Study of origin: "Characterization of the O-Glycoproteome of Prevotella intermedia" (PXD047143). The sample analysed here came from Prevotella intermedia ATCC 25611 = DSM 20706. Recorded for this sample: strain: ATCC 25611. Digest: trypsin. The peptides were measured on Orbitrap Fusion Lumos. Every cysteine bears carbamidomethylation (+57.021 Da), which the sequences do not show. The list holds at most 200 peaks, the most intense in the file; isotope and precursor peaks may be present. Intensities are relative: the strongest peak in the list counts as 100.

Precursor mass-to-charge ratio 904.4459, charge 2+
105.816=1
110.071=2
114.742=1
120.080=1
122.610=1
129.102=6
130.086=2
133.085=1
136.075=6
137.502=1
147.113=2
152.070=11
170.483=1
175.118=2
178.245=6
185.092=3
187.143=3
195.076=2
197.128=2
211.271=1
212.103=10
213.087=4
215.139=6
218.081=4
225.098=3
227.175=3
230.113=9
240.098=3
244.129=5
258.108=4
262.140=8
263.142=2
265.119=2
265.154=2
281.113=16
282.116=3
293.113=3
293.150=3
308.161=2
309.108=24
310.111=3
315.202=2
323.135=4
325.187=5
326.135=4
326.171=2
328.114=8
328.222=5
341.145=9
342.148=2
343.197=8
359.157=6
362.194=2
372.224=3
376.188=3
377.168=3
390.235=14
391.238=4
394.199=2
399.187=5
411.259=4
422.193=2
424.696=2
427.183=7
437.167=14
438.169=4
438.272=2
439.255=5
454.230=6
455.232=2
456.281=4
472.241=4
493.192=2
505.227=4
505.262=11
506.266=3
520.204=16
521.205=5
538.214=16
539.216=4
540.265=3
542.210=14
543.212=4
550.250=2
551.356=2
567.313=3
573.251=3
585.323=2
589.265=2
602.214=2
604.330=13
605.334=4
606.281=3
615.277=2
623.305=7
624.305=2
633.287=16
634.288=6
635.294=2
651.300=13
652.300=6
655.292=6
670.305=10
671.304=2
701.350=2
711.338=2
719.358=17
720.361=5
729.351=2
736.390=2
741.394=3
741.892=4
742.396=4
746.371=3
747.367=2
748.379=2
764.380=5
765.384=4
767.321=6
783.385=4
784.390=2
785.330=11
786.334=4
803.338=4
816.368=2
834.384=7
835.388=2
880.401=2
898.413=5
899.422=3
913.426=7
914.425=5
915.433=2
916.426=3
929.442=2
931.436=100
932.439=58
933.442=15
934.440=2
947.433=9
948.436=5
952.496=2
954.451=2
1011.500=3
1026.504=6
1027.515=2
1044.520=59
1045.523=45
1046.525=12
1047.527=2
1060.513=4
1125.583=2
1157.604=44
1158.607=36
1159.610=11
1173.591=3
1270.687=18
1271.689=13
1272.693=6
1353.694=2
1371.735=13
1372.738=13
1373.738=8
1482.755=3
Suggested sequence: unknown